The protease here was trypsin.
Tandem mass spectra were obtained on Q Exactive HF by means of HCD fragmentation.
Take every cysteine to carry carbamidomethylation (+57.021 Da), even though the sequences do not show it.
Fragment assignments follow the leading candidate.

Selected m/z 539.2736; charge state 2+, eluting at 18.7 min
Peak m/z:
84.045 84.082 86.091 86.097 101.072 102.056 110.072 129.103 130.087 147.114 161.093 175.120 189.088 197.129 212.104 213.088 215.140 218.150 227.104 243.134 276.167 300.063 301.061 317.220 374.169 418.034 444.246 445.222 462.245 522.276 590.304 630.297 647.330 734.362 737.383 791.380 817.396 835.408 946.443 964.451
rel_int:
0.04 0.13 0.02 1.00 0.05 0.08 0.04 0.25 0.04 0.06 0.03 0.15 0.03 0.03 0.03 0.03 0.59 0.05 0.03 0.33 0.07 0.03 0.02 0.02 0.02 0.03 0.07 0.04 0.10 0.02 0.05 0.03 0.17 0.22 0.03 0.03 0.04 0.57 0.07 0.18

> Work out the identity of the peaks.
175.12 → y_1
276.17 → y_2
462.25 → y_3
590.30 → y_4
647.33 → y_5
734.36 → y_6
835.41 → y_7
964.45 → y_8
243.13 → b_2
445.22 → y_3-NH3
630.30 → y_5-NH3
817.40 → y_7-H2O
946.44 → y_8-H2O
215.14 → a_2
161.09 → int. TS-CO
189.09 → int. TS
374.17 → int. TSGQ
84.05 → imm E-H2O
86.10 → imm L/I
101.07 → imm Q
102.06 → imm E

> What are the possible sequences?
{"IETSGQWTR": 0.99}

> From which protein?
Inosine/uridine-preferring nucleoside hydrolase domain-containing protein (SMACR_02814, A0A8S8ZXS2), residues 356 to 364.

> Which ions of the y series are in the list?
y1, y2, y3, y4, y5, y6, y7 and y8.

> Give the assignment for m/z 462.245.
m/z 462.245 is labelled y_3, which refers to the last 3 residues (WTR), charge 1+.

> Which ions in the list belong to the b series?
b2.